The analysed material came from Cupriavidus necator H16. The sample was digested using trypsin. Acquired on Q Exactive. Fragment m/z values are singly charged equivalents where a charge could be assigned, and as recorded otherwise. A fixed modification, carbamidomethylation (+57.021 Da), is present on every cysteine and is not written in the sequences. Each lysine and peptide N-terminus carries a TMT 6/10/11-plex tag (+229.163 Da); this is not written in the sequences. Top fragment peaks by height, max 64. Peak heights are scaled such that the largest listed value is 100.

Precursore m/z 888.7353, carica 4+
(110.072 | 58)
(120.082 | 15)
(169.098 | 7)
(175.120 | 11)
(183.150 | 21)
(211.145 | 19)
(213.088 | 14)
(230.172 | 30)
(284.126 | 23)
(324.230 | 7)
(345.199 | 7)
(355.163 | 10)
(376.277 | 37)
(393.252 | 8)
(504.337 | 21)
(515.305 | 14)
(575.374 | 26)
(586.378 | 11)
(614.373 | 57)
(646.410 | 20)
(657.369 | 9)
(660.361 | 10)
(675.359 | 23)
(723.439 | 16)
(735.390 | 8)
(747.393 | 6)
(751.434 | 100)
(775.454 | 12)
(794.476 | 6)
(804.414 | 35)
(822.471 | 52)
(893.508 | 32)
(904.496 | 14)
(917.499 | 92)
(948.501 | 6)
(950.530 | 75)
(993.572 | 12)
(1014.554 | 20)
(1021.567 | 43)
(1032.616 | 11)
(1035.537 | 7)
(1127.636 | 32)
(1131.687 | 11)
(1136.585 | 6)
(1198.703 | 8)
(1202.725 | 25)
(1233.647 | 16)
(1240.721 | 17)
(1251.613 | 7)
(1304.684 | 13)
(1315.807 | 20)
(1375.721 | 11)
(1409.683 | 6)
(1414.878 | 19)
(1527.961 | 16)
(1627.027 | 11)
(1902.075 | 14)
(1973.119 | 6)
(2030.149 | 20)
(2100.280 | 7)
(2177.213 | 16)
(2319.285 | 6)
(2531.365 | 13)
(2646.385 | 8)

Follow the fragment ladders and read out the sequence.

The precursor appears at m/z 888.7353 with charge 4+; its neutral mass is 3550.912 Da.

For the y series, read from the C-terminus and start from water plus a proton (19.018):
y1 175.120: +156.102 = R
y ion 675.359: +500.239 = an open gap
y ion 1032.616: +357.257 = K(+229.16)
y ion 1131.687: +99.071 = V
y ion 1202.725: +71.038 = A
y ion 1315.807: +113.082 = L/I
y ion 1414.878: +99.071 = V
y ion 1527.961: +113.083 = L/I
y ion 1627.027: +99.066 = V
y ion 1902.075: +275.048 = possibly C(+57.02) + D (order not shown)
y ion 1973.119: +71.044 = A
y ion 2030.149: +57.030 = G
y ion 2177.213: +147.064 = F
y ion 2319.285: +142.072 = possibly A + A
y ion 2531.365: +212.080 = possibly D + P (order not shown)
Subtracting the last y ion from MH+: 1020.55 = an open gap

b series, reading in from the N-terminus, initial value a proton (1.007):
b1 345.199: +344.192 = D with the terminal +229.16
b3 515.305: +170.106 = possibly A + V, or G + L/I (order not shown)
b4 614.373: +99.068 = V
b5 751.434: +137.061 = H
b6 822.471: +71.037 = A
b7 893.508: +71.037 = A
b8 950.530: +57.022 = G
b9 1021.567: +71.037 = A
b11 1233.647: +212.080 = possibly D + P (order not shown)
b12 1304.684: +71.037 = A
b13 1375.721: +71.037 = A

What the steps support is D<170.106>VHAAGA<212.080>AAFGA<275.048>VLVLAVK<500.239>R; they leave the rest open. Any L could be I.

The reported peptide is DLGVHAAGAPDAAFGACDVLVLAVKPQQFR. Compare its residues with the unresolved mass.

170.106 Da is LG, whose residues add up to 170.106.
212.080 Da is PD, whose residues add up to 212.080.
275.048 Da is C[Carbamidomethyl]D, whose residues add up to 275.058.
500.239 Da is PQQF, whose residues add up to 500.238.
The peptide's calculated mass is 3550.912 Da.

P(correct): 99%
Peak assignments: {"imm H": 110.072, "imm F": 120.082, "AP internal": 169.098, "y1": 175.120, "PD internal": 213.088, "cleaved tag": 230.172, "APD internal": 284.126, "b1": 345.199, "APDA internal": 355.163, "b3": 515.305, "a4": 586.378, "b4": 614.373, "y5": 675.359, "a5": 723.439, "b5": 751.434, "a6": 794.476, "b6": 822.471, "b7": 893.508, "b8": 950.530, "a9": 993.572, "b9": 1021.567, "y6": 1032.616, "y7": 1131.687, "y8": 1202.725, "b11": 1233.647, "b12": 1304.684, "y9": 1315.807, "b13": 1375.721, "y10": 1414.878, "y11": 1527.961, "y12": 1627.027, "y14": 1902.075, "y15": 1973.119, "y16": 2030.149, "y17": 2177.213, "y19": 2319.285, "y21": 2531.365}